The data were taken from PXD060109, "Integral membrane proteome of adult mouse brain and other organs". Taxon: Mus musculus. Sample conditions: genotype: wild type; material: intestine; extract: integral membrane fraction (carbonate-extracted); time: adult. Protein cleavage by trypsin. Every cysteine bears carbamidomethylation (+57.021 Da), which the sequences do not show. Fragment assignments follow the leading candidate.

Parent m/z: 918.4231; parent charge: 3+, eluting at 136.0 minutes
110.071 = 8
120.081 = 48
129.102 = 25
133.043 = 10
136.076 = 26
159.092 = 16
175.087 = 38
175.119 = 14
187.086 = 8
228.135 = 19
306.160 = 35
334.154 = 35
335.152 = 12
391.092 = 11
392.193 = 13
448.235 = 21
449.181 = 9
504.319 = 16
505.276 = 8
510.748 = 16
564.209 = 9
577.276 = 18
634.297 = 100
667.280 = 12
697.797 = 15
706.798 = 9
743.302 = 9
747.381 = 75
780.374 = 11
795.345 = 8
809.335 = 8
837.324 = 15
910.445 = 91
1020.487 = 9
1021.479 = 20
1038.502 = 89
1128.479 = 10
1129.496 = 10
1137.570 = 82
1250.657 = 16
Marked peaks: 634.30: y5, 910.45: y7, 1038.50: y8, 1137.57: y9, 747.38: y6, 120.08: Imm-F, 306.16: a2, 334.15: b2, 136.08: Imm-Y, 448.24: y3, 1021.48: y8-NH3, 228.14: internal VQ, 577.28: y4, 159.09: Imm-W, 1250.66: y10, 510.75: y8-H2O^2, 837.32: b6, 175.12: y1, 335.15: y2, 391.09: internal DDC, 133.04: Imm-C(cam), 1128.48: b8, 1020.49: y8-H2O, 743.30: b11-H2O^2, 449.18: b3, 564.21: b4
Best match: FWDDCIKYNCTIVQYIGELCR, probability 99%
Modified residues: only the fixed ones | Theoretical neutral mass: 2752.2448 Da | Bond coverage: 15 of 20 | Taxon: Mus musculus